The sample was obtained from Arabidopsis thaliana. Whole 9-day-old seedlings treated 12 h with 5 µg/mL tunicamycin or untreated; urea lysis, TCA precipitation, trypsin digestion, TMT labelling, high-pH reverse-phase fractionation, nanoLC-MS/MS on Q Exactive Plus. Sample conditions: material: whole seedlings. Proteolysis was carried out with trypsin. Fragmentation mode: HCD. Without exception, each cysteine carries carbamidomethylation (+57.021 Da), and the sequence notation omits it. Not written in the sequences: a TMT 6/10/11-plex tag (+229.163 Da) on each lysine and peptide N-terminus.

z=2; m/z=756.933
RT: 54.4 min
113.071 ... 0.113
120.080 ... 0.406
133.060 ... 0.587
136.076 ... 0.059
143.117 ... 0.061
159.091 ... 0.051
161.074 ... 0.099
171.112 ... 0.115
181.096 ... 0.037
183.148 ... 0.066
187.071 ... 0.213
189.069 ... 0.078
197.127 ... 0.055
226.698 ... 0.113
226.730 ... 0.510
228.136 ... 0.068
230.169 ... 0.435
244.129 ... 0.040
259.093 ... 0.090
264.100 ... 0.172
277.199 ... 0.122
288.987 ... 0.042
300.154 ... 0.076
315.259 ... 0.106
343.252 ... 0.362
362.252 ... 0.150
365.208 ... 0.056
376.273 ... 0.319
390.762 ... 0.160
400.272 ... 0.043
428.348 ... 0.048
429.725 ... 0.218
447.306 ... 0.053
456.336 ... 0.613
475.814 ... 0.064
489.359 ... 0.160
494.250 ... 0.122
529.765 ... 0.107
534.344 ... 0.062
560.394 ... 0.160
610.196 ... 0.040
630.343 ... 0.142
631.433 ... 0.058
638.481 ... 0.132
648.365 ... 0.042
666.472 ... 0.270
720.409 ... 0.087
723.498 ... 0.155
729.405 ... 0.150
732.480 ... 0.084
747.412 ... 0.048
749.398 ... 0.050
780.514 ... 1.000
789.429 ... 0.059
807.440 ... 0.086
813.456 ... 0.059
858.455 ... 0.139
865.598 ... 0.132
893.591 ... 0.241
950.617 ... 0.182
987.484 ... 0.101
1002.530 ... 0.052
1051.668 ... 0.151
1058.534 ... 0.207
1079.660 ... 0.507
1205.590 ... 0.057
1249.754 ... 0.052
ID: ILPIGGLGEIGMN [near certain]
Formula: C65[13C]4H118N15[15N]O19S
Monoisotopic mass: 1511.8584 Da
Matched intensity: 54%
Bond coverage: 10 of 12
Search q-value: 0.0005
Precursor neutral mass: 1511.851 Da
Peptide ends: one end was not made by the enzyme
Order taken from the database: P3-I4, I10-G11
Peak annotations: {"y_1": 133.060, "internal IG-CO": 143.117, "internal GM-CO": 161.074, "internal IG": 171.112, "internal GE": 187.071, "internal GM": 189.069, "internal IGG": 228.136, "whole tag": 230.169, "y_2": 264.100, "internal LGE": 300.154, "a_1": 315.259, "b_1": 343.252, "b_2": 456.336, "a_4": 638.481, "b_4": 666.472, "b_5": 723.498, "b_6": 780.514, "a_7": 865.598, "b_7": 893.591, "b_8": 950.617, "a_9": 1051.668, "b_9": 1079.660, "b_11": 1249.754}